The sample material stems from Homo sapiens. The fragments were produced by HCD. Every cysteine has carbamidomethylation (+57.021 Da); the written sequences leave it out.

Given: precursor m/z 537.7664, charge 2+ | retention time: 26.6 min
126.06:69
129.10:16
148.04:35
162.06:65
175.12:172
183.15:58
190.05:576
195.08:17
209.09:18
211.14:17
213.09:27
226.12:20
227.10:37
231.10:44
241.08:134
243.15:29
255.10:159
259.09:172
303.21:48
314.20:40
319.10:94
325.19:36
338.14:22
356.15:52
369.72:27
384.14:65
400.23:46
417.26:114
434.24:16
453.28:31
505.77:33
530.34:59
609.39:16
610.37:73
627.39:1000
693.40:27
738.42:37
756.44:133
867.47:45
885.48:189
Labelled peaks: 175.12: y1 +R, 303.21: y2 +K, 417.26: y3 +N, 530.34: y4 +I, 627.39: y5 +P, 314.20: y5^2, 756.44: y6 +E, 885.48: y7 +E, 190.05: b1 +(+42.01)-M(+15.99), 319.10: b2 +E, 400.23: y3-17, 610.37: y5-17, 738.42: y6-18, 369.72: y6-18^2, 867.47: y7-18, 434.24: y7-18^2, 255.10: b2-64, 384.14: b3-64, 162.06: a1, 505.77: parent-64^2, 183.15: internal PI-28, 209.09: internal EP-18, 211.14: internal PI, 227.10: internal EP, 231.10: internal EE-28, 241.08: internal EE-18, 243.15: internal NK, 259.09: internal EE, 325.19: internal PIN, 338.14: internal EEP-18, 356.15: internal EEP, 453.28: internal PINK
Likeliest peptide: (+42.01)-M(+15.99)EEPINKR (0.99)
Modified residues: acetylation on the N-terminus and oxidation on M1 | Chemical formula: C44H75N13O16S | Monoisotopic mass: 1073.5175 Da | Mass error: +0.7 ppm | Share of listed intensity explained: 94% | Bond coverage: 7 of 7 | Measured neutral mass: 1073.518 Da